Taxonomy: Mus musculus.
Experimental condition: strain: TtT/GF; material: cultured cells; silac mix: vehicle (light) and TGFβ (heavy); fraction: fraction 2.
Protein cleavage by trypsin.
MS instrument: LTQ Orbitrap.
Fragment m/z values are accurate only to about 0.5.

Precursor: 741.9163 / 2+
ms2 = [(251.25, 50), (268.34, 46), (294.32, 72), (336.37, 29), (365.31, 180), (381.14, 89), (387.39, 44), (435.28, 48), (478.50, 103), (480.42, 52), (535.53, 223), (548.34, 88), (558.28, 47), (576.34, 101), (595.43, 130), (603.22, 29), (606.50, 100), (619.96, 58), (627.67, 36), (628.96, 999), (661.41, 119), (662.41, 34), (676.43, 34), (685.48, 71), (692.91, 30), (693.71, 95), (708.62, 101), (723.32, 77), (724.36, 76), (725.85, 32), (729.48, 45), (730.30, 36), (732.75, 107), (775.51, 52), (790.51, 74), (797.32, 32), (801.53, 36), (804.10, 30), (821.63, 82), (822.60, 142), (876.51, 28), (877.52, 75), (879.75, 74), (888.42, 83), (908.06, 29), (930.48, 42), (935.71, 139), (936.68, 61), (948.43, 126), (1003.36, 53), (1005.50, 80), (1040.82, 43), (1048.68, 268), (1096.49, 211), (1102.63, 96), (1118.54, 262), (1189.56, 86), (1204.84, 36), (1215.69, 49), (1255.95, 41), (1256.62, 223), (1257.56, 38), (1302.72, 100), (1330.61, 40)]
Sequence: DYGVLLESAGIALR[Label:13C(6)] - confident, 99%
PTMs: a heavy SILAC label on R14
Formula: C60[13C]6H109N17O21
Precursor mass error: -0.3 ppm
Intensity explained: 45%
Bond coverage: 12 of 13
From protein: Thioredoxin-dependent peroxide reductase, mitochondrial (Prdx3, P20108)
Organism: Mus musculus
Precursor neutral mass: 1481.818 Da
Stretches of unproven order: D1-Y2
Assignments: 251.25 a2, 294.32 y2, 336.37 b3, 365.31 y3, 435.28 b4, 478.50 y4, 535.53 y5, 548.34 b5, 606.50 y6, 661.41 b6, 662.41 b6 iso1, 676.43 y7-NH3, 693.71 y7, 732.75 parent-H2O(2+), 790.51 b7, 822.60 y8, 877.52 b8, 930.48 b9-H2O, 935.71 y9, 936.68 y9 iso1, 948.43 b9, 1005.50 b10, 1048.68 y10, 1118.54 b11, 1189.56 b12, 1204.84 y12, 1302.72 b13